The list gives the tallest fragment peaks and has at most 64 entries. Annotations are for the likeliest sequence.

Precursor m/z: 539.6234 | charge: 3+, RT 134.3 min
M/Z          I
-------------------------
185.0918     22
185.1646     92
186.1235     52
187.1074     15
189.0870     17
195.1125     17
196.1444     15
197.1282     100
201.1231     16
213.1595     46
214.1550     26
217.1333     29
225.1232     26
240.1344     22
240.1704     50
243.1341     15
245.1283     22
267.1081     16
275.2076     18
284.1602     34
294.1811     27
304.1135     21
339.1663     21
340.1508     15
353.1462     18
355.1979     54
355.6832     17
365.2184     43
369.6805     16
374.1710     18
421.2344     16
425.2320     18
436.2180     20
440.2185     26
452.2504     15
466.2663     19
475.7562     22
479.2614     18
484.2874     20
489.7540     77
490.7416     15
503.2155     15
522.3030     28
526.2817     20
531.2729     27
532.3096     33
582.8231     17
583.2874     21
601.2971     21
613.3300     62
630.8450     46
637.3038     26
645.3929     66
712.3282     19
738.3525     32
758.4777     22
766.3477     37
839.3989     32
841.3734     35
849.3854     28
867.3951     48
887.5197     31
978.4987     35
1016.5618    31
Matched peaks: 214.1550 (a2), 225.1232 (b2-NH3), 275.2076 (y2), 339.1663 (b3-H2O), 340.1508 (b3-NH3), 374.1710 (internal PFE), 436.2180 (b4-H2O), 503.2155 (internal PFEE), 532.3096 (y4), 583.2874 (b5-H2O), 601.2971 (b5), 630.8450 (y10++), 645.3929 (y5), 712.3282 (b6-H2O), 758.4777 (y6), 841.3734 (b7-H2O), 887.5197 (y7), 1016.5618 (y8)
Peptide call: QIDPFEEILEQKK (0.99)
Molecular formula: C73H117N17O24
Calculated mass: 1615.8457 Da
Matched intensity: 26%
Cleavages seen: 7 of 12
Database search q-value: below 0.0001
Source protein: Pyruvate, phosphate dikinase (ppd, Q8KBV0)
Residues: 171-183
Organism: Chlorobaculum tepidum
Observed mass: 1615.848 Da

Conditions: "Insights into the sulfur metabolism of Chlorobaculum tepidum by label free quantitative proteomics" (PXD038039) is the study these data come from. The sample under study is from Chlorobaculum tepidum TLS. Recorded for this sample: material: whole cell lysate; time: 20 hours post incubation. Protein digestion was performed with trypsin. Which fragmentation method? HCD.